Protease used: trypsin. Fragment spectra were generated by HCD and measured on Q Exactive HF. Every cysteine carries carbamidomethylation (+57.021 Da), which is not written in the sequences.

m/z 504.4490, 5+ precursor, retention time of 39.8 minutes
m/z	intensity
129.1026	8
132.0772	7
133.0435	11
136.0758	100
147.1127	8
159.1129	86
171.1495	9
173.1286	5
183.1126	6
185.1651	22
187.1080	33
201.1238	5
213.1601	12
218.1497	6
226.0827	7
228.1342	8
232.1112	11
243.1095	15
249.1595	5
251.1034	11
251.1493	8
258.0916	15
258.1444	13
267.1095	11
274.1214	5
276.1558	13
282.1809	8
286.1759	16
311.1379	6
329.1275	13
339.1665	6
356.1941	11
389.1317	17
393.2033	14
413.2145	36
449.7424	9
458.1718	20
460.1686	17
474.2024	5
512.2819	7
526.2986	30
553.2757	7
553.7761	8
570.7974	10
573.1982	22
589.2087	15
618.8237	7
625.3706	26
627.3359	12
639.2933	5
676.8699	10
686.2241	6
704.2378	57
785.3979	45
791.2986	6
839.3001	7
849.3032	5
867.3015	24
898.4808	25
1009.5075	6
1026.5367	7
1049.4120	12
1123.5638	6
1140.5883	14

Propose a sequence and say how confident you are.
- MPCAEDYLSVVLNQLCVLHEK (0.98)

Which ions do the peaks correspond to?
136.0758 (Imm-Y) | 159.1129 (internal-SV-CO) | 704.2378 (b6+) | 785.3979 (y6+) | 413.2145 (y3+) | 187.1080 (internal-SV) | 526.2986 (y4+) | 625.3706 (y5+) | 898.4808 (y7+) | 867.3015 (b7+) | 573.1982 (internal-PCAED) | 185.1651 (internal-VL-CO) | 458.1718 (internal-PCAE) | 389.1317 (b3+) | 460.1686 (b4+) | 286.1759 (internal-SVV) | 243.1095 (internal-NQ) | 258.0916 (internal-PC) | 589.2087 (b5+) | 393.2033 (y6++) | 1140.5883 (y9+) | 329.1275 (internal-PCA) | 258.1444 (y2-H2O+) | 276.1558 (y2+) | 1049.4120 (b9-H2O+) | 627.3359 (y10++) | 213.1601 (internal-VL) | 133.0435 (Imm-C(cam)) | 356.1941 (internal-LNQ) | 267.1095 (internal-HE) | 570.7974 (y9++) | 676.8699 (y11++) | 449.7424 (y7++) | 129.1026 (y1-H2O+) | 228.1342 (internal-LN) | 251.1493 (internal-LH) | 147.1127 (y1+) | 618.8237 (y10-NH3++) | 1026.5367 (y8+) | 686.2241 (b6-H2O+) | 183.1126 (internal-LS-H2O) | 1123.5638 (y9-NH3+) | 1009.5075 (y8-NH3+) | 201.1238 (internal-LS) | 274.1214 (internal-LC) | 173.1286 (internal-LS-CO)